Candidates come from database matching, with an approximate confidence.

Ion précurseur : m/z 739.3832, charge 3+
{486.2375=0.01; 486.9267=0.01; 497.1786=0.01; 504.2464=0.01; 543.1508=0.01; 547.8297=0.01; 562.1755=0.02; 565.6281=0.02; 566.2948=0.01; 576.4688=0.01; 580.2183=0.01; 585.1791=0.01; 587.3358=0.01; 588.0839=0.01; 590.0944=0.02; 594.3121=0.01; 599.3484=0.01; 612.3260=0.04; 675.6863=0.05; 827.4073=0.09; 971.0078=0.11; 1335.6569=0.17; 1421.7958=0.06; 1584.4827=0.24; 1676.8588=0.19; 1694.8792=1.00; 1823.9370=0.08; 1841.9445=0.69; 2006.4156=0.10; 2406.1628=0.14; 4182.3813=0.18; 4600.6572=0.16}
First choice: SSTVFPQMVENTIAVHDGRK
Conf.: low
Runners-up: none close
Precursor neutral mass: 2215.128 Da
Peak assignments:
y5	612.3260
y15	1694.8792
y16	1841.9445
y17++	971.0078
y5-H2O	594.3121
y15-H2O	1676.8588
y16-H2O	1823.9370
b5-H2O	504.2464

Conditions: The specimen is from Clostridioides difficile 630. Bead-beating lysis, reduction/alkylation, Lys-C/trypsin digestion, C18 desalting, ZIC-HILIC fractionation into 10 fractions; nanoLC C18 (120 min gradient) on Apex Ultra 7 T FT-ICR, data-dependent MS/MS; 15N metabolic labelling of vegetative cells. Experimental condition: strain: 630; method: 15N metabolic labelling; ZIC-HILIC fractionation; nanoLC FT-ICR MS/MS. Cleaved with trypsin.